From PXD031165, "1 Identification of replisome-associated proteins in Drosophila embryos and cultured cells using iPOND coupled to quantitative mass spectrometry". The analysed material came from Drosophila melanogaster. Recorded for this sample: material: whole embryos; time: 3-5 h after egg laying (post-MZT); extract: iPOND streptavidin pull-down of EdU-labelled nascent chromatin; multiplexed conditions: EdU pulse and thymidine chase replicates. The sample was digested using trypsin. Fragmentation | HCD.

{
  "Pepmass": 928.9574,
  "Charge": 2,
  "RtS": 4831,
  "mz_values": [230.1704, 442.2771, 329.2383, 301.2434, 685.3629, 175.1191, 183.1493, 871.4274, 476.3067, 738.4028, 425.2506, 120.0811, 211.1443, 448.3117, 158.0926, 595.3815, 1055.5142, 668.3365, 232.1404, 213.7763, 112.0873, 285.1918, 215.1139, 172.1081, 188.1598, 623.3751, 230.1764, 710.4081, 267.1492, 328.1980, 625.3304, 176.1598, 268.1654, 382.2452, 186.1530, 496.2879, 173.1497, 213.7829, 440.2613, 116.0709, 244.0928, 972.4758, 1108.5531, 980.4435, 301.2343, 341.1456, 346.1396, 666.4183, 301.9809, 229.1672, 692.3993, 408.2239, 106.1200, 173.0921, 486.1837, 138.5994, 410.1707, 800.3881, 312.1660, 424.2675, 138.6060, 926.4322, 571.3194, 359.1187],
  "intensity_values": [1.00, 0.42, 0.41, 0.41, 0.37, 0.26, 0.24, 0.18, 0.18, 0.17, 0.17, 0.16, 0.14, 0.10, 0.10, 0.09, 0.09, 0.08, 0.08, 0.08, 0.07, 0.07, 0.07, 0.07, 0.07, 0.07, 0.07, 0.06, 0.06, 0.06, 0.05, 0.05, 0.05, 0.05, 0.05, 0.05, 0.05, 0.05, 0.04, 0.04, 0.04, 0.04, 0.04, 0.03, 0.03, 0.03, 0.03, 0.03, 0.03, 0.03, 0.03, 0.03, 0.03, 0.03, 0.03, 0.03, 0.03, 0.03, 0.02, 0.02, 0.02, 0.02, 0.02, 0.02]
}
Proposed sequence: (+229.16)-VFFDM(+15.99)TADNEPLGR (confident, 99%)
Precursor error: +1.3 ppm; Matched intensity: 81%; Backbone bonds with an ion: 12 of 13; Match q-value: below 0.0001; From protein: Peptidyl-prolyl cis-trans isomerase (Cyp1, P25007); Protein's organism: Drosophila melanogaster; Measured neutral mass: 1855.900 Da; Order not fixed by the main ion series: P11-L12
Interpreted peaks: immonium R-NH3 at 112.0873 | immonium F at 120.0811 | y1-NH3+ at 158.0926 | internal TA at 173.0921 | y1+ at 175.1191 | internal PL-CO at 183.1493 | internal PL at 211.1443 | y2-NH3+ at 215.1139 | whole tag at 230.1704 | y2+ at 232.1404 | internal NE at 244.0928 | internal PLG at 268.1654 | a1+ at 301.2434 | y3-NH3+ at 328.1980 | b1+ at 329.2383 | internal NEP at 341.1456 | internal DNE at 359.1187 | internal FFD at 410.1707 | y4-H2O+ at 424.2675 | y4-NH3+ at 425.2506 | y4+ at 442.2771 | a2+ at 448.3117 | b2+ at 476.3067 | y5+ at 571.3194 | a3+ at 595.3815 | b3+ at 623.3751 | y6-NH3+ at 668.3365 | y6+ at 685.3629 | a4+ at 710.4081 | b4+ at 738.4028 | y7+ at 800.3881 | y8+ at 871.4274 | y9+ at 972.4758 | y10-CH4SO+ at 1055.5142 | b8-CH4SO+ at 1108.5531